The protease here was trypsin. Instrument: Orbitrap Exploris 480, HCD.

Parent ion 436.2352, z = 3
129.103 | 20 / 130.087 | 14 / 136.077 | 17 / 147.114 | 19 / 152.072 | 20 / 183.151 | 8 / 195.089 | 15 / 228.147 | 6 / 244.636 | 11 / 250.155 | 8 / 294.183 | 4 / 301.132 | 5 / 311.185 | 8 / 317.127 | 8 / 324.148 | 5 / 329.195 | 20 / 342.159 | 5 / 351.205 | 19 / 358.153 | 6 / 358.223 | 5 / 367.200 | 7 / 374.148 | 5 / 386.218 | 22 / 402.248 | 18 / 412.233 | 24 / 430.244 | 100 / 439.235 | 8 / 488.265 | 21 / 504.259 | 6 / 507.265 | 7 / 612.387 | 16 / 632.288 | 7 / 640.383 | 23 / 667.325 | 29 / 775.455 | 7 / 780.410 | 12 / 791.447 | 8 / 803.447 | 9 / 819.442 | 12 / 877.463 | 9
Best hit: RATTPLYH[Oxidation]GFK (prob. 60%)
Matched peaks:
129.103,y1-H2O+
130.087,y1-NH3+
136.077,imm(Y)
147.114,y1+
228.147,b2+
294.183,y2+
311.185,b3-H2O+
317.127,internal YH[Oxidation]
329.195,b3+
351.205,y3+
358.153,internal H[Oxidation]GF
374.148,internal YH[Oxidation]G
402.248,a4+
412.233,b4-H2O+
430.244,b4+
439.235,y7++
504.259,y4+
507.265,b9++
612.387,a6+
640.383,b6+
667.325,y5+
775.455,a7+
780.410,y6+
803.447,b7+
877.463,y7+